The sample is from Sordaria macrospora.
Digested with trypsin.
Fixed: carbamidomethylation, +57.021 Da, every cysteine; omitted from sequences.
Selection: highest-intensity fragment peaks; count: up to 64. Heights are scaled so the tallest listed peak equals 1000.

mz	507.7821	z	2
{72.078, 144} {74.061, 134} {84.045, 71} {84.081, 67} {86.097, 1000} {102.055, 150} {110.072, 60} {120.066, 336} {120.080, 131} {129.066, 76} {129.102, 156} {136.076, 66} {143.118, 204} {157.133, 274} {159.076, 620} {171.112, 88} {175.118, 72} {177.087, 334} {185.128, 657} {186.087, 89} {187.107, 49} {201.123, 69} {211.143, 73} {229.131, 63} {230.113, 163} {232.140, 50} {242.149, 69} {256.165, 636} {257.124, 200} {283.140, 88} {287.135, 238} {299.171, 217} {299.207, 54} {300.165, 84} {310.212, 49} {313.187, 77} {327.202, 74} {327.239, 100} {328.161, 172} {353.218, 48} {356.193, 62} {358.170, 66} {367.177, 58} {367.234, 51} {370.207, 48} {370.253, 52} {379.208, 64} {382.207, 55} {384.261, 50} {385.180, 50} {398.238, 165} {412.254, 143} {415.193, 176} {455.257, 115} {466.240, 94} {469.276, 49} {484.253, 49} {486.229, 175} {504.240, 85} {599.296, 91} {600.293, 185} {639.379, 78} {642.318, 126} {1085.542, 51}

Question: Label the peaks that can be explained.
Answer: 120.066 is y1 | 177.087 is y2 | 504.240 is y7 | 185.128 is b2 | 256.165 is b3 | 412.254 is b5 | 639.379 is b8 | 102.055 is y1-H2O | 159.076 is y2-H2O | 230.113 is y3-H2O | 287.135 is y4-H2O | 358.170 is y5-H2O | 415.193 is y6-H2O | 486.229 is y7-H2O | 642.318 is y9-H2O | 157.133 is a2 | 384.261 is a5 | 129.066 is int AG | 143.118 is int AV-CO | 171.112 is int AV | 186.087 is int GAG | 242.149 is int AAV | 257.124 is int AGAG | 299.171 is int AAVG | 327.202 is int AVGV | 74.061 is immonium T | 86.097 is immonium L/I

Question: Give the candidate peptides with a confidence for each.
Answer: IAAVGVAGAGAGT
ID confidence: 99%

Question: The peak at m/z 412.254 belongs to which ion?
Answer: Ion b5 is the peak at m/z 412.254: the first 5 residues (IAAVG), charge 1+.

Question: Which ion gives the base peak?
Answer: The peak at m/z 86.097 belongs to immonium L/I, i.e. the immonium ion of leucine or isoleucine.

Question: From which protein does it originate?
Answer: Uncharacterized protein (SMACR_02017, A0A8S9A101), residues 475 to 487.

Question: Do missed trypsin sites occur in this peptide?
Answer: No, none.